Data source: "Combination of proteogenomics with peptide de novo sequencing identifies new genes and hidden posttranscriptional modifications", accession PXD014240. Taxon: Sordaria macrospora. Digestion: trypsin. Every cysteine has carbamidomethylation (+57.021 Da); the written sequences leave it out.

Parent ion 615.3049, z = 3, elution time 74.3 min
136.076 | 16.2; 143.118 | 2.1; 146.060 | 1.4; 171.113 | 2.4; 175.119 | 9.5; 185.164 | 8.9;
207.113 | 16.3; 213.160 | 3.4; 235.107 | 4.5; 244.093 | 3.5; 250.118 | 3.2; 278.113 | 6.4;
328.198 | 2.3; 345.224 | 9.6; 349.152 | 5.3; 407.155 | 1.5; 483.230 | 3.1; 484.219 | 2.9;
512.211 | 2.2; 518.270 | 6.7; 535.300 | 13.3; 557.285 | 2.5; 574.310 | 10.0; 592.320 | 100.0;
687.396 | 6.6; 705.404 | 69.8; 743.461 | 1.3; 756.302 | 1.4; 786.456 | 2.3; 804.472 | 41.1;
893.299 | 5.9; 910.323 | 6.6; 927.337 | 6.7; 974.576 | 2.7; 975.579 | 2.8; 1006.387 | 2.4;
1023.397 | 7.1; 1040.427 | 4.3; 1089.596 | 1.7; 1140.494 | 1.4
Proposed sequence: AYNYNEDGIVLGW[Trp->Kynurenin]GLR, 90%
Modified residues: oxidation to kynurenine on W13 | Formula: C83H122N22O26 | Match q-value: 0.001 | Protein's organism: Sordaria macrospora | Observed mass: 1842.893 Da | Order taken from the database: A1-Y2, N5-E6, G14-L15
Labelled peaks: 136.076 -> Y immonium | 143.118 -> internal GI-CO | 171.113 -> internal GI | 175.119 -> y1 | 185.164 -> internal IV-CO | 207.113 -> a2 | 213.160 -> internal IV | 235.107 -> b2 | 244.093 -> internal NE | 250.118 -> internal YN-CO | 278.113 -> internal YN | 328.198 -> y3-NH3 | 345.224 -> y3 | 349.152 -> b3 | 407.155 -> internal YNE | 484.219 -> a4 | 512.211 -> b4 | 518.270 -> y4-NH3 | 535.300 -> y4 | 592.320 -> y5 | 705.404 -> y6 | 804.472 -> y7 | 910.323 -> b8-NH3 | 927.337 -> b8 | 974.576 -> y9 | 975.579 -> y9 13C | 1023.397 -> b9-NH3 | 1040.427 -> b9 | 1089.596 -> y10